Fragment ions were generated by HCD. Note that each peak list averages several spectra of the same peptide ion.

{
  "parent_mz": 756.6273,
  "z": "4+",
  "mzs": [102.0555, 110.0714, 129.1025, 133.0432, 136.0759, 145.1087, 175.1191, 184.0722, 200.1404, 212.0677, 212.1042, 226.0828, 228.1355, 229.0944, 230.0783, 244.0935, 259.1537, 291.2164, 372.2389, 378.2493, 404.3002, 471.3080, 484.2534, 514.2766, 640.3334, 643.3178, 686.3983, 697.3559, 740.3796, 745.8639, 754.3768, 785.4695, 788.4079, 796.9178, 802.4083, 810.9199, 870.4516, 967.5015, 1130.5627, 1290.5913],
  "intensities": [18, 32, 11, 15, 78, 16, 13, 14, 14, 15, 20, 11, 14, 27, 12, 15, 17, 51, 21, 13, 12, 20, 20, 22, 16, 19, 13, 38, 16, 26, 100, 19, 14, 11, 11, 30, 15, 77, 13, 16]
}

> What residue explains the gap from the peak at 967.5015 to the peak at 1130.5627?
The gap is 163.0612, which matches tyrosine (Y), residue mass 163.0633.

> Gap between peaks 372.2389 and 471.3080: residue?
It works out to 99.0691, which fits valine (V) (residue mass 99.0684).

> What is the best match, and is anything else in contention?
[+144.1021]-NIVTNVHNENNNIIC[+57.0215]YPNIEHTTR, 0.99

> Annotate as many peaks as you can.
754.3768 = b12^2, 136.0759 = Y immonium, 967.5015 = y8, 697.3559 = b11^2, 110.0714 = H immonium, 810.9199 = b13^2, 229.0944 = NN internal, 745.8639 = b12-NH3^2, 514.2766 = y4, 372.2389 = b2, 471.3080 = b3, 212.1042 = PN internal, 484.2534 = y8^2, 785.4695 = b6, 643.3178 = y5, 102.0555 = E immonium, 259.1537 = b1, 145.1087 = whole tag, 1290.5913 = y10, 640.3334 = b10^2, 244.0935 = NE internal, 870.4516 = y7, 133.0432 = C(cam) immonium, 228.1355 = NI internal, 200.1404 = NI-CO internal, 175.1191 = y1, 1130.5627 = y9, 686.3983 = b5, 802.4083 = b13-NH3^2, 226.0828 = NE-H2O internal

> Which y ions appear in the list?
y1, y4, y5, y7, y8, y9 and y10.

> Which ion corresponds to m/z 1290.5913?
The ion y10 gives the peak at m/z 1290.5913; it corresponds to the last 10 residues (CYPNIEHTTR), charge 1+.

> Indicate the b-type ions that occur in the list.
b1, b2, b3, b5, b6, b10, b11, b12 and b13.